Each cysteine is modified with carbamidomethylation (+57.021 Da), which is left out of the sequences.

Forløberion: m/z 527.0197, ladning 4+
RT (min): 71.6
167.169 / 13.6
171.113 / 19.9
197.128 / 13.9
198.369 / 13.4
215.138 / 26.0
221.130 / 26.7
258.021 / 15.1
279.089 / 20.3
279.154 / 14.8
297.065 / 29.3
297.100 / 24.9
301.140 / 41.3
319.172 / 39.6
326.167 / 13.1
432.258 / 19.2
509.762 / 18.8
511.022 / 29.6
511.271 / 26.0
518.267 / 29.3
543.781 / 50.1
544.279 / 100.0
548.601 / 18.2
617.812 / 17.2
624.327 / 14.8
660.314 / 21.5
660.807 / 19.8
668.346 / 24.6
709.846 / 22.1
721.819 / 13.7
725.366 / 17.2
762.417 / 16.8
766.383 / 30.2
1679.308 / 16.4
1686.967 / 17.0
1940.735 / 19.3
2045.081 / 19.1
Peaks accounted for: 319.172: y3+ | 766.383: y13++ | 511.022: precursor-CH4SO++++ | 511.271: precursor-CH4SO++++ isotope | 709.846: y12++ | 660.314: y11++ | 171.113: b2+ | 432.258: y4+ | 725.366: b12++
Assignment: AVM[Oxidation]KQLVDNYRDSHLGSR - fairly high
Elemental formula: C88H145N29O29S | Explained intensity: 26% | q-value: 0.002 | Measured neutral mass: 2104.050 Da

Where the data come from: Source organism: Arabidopsis thaliana. The study examines arginine methylation of the Arabidopsis silencing effector AGO1 and the PRMT enzymes responsible. An AGO1 protein band excised from SDS-PAGE was digested and analysed by LC-MS/MS to map symmetric and asymmetric arginine dimethylation sites. Sample conditions: extract: in-gel trypsin digest. Proteins were digested with trypsin. Run on Q Exactive.